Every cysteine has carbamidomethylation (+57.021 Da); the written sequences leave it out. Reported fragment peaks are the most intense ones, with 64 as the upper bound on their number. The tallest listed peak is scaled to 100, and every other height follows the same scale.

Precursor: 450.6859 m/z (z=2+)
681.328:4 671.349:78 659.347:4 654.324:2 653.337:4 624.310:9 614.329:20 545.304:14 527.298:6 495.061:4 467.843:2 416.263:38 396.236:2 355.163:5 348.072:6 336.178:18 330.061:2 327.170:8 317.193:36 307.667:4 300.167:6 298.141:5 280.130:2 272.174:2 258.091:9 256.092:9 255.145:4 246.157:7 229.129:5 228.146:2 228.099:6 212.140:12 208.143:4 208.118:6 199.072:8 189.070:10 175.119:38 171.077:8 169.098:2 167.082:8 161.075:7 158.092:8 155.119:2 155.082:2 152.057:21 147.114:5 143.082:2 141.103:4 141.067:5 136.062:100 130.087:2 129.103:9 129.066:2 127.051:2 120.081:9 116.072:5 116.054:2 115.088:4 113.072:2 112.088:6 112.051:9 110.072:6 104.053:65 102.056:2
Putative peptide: MGS(ph)EVAAR (confidence 99%)
Monoisotopic mass: 899.3572 Da | Matched intensity: 55% | Bonds covered: 6 of 7 | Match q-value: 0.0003 | Residues whose order the peaks leave open: M1-G2
Annotation:
681.328:4(?) 671.349:78(y7-H3PO4) 659.347:4(?) 654.324:2(?) 653.337:4(?) 624.310:9(?) 614.329:20(y6-H3PO4) 545.304:14(y5) 527.298:6(y5-H2O) 495.061:4(?) 467.843:2(?) 416.263:38(y4) 396.236:2(?) 355.163:5(?) 348.072:6(?) 336.178:18(y7-H3PO4++) 330.061:2(?) 327.170:8(?) 317.193:36(y3) 307.667:4(y6-H3PO4++) 300.167:6(y3-NH3) 298.141:5(?) 280.130:2(?) 272.174:2(?) 258.091:9(b3-H3PO4) 256.092:9(?) 255.145:4(?) 246.157:7(y2) 229.129:5(y2-NH3) 228.146:2(y2-H2O) 228.099:6(?) 212.140:12(?) 208.143:4(?) 208.118:6(?) 199.072:8(?) 189.070:10(b2) 175.119:38(y1) 171.077:8(?) 169.098:2(?) 167.082:8(?) 161.075:7(a2) 158.092:8(y1-NH3) 155.119:2(?) 155.082:2(?) 152.057:21(?) 147.114:5(?) 143.082:2(internal AA) 141.103:4(?) 141.067:5(?) 136.062:100(?) 130.087:2(?) 129.103:9(?) 129.066:2(?) 127.051:2(?) 120.081:9(?) 116.072:5(?) 116.054:2(?) 115.088:4(internal AA-CO) 113.072:2(?) 112.088:6(imm(R-NH3)) 112.051:9(?) 110.072:6(?) 104.053:65(imm(M)) 102.056:2(imm(E))

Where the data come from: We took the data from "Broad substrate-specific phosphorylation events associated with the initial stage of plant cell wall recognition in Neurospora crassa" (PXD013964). The sample under study is from Neurospora crassa. Recorded for this sample: strain: FGSC 2489; genotype: wild type; medium: Vogel's salts, pre-grown on 2% sucrose; treatment: D-glucose; dose: 2 mM; time: 2 minute; extract: IMAC phosphopeptide enrichment. The digest was prepared with trypsin. Which instrument? Q Exactive.